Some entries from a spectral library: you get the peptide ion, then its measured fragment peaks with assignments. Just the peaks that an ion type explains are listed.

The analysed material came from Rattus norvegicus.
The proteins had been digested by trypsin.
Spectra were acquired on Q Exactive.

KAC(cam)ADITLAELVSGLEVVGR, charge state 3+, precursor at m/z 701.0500
175.118 23% y1
201.087 16% internal AE
215.139 16% internal IT
232.140 18% y2
314.173 7% internal LAE
331.208 8% y3
428.229 8% b8-H2O²⁺
430.279 20% y4
437.230 7% b8²⁺
559.321 30% y5
659.320 15% b6
672.409 8% y6
729.428 60% y7
742.359 6% b7-H2O
760.371 26% b7
816.466 100% y8
873.440 36% b8
915.540 35% y9
944.484 21% b9
1028.612 8% y10
1073.527 58% b10
1186.635 8% b11
Probability correct: 99%

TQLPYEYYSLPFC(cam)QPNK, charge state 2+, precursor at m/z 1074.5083
120.080 7% imm F
129.103 13% y1-H2O
136.075 15% imm Y
147.113 8% y1
212.103 9% b2-H2O
230.113 100% b2
233.130 21% internal PY-CO
261.125 22% internal PY
261.157 6% y2
289.097 6% internal C(cam)Q
343.197 14% b3
358.209 27% y3
390.164 30% internal PYE
469.243 9% y4-NH3
486.272 6% y4
553.230 13% internal PYEY
646.298 11% y5
890.416 69% y7
1003.505 10% y8
1090.522 14% y9
1253.595 12% y10
Probability correct: 99%